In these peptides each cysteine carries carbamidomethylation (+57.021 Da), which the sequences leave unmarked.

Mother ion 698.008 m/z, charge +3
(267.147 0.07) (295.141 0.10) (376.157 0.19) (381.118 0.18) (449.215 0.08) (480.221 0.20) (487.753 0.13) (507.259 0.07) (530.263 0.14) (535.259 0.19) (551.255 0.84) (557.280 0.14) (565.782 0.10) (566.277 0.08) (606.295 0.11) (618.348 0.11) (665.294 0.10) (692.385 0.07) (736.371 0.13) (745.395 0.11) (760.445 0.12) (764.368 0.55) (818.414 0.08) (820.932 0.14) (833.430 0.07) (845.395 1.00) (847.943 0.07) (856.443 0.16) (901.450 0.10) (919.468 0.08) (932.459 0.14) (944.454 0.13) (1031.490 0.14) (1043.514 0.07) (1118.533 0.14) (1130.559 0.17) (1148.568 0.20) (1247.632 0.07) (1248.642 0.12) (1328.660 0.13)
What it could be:
1. ASAPNSHVPLSSVFFASW(diox)R	40%
2. none of these	60%
Neutral mass: 2091.002 Da
What each peak is: 267.15 int(FF-CO), 295.14 int(FF), 376.16 y2-NH3, 480.22 y3, 487.75 b10 2+, 535.26 int(PNSHV), 551.26 y4, 565.78 b12-H2O 2+, 566.28 b12-NH3 2+, 665.29 b7, 736.37 a8, 764.37 b8, 845.40 y6, 944.45 y7, 1031.49 y8, 1043.51 b11-H2O, 1118.53 y9, 1130.56 b12-H2O, 1148.57 b12, 1247.63 b13, 1328.66 y11

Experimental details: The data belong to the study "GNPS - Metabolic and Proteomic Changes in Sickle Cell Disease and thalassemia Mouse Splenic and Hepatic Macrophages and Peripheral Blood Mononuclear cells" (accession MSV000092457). Biological source: Mus musculus. enzyme=trypsin. Recorded on timsTOF Pro 2.